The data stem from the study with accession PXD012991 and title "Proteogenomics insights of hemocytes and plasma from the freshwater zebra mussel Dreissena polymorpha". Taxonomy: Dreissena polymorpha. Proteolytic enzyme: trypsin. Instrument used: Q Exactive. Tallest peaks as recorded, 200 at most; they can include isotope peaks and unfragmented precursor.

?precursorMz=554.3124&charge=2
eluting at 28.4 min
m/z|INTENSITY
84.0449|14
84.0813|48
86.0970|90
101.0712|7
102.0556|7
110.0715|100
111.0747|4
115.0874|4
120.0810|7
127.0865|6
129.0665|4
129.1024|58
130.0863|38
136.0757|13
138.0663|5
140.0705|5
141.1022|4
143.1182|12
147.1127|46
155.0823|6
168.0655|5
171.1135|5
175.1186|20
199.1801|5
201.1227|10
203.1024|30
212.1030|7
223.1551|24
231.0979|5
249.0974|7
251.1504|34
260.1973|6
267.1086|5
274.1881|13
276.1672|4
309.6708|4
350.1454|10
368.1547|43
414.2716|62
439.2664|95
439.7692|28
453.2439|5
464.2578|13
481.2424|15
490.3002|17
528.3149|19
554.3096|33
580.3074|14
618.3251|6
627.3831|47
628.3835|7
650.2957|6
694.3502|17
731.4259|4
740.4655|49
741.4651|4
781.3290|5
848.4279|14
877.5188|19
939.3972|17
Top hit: TEHLVNPGIK
Reliability: 0.99
Modified residues: none | Calculated monoisotopic mass: 1106.6084 Da | Share of listed intensity explained: 85% | Bonds covered: 7 of 9 | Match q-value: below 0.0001 | Source protein: Phosphotransferase (DPMN_066706, A0A9D3YYE7) | Protein positions: 29-38 | Measured neutral mass: 1106.610 Da | Stretches of unproven order: T1-E2, P7-G8
Assigned peaks:
- 84.04: imm(E-H2O)
- 84.08: imm(K-NH3)
- 86.10: imm(L/I)
- 102.06: imm(E)
- 110.07: imm(H)
- 111.07: imm(H) iso1
- 127.09: internal PG-CO
- 129.10: y1-H2O
- 130.09: y1-NH3
- 143.12: internal GI-CO
- 147.11: y1
- 155.08: internal PG
- 171.11: internal GI
- 203.10: a2
- 212.10: internal NP
- 223.16: internal HL-CO
- 231.10: b2
- 249.10: internal EH-H2O
- 251.15: internal HL
- 260.20: y2
- 267.11: internal EH
- 350.15: b3-H2O
- 368.15: b3
- 414.27: y4
- 439.27: y8 2+
- 439.77: y8 2+ iso1
- 453.24: a4
- 481.24: b4
- 528.31: y5
- 554.31: precursor 2+
- 580.31: b5
- 627.38: y6
- 628.38: y6 iso1
- 694.35: b6
- 740.47: y7
- 741.47: y7 iso1
- 848.43: b8
- 877.52: y8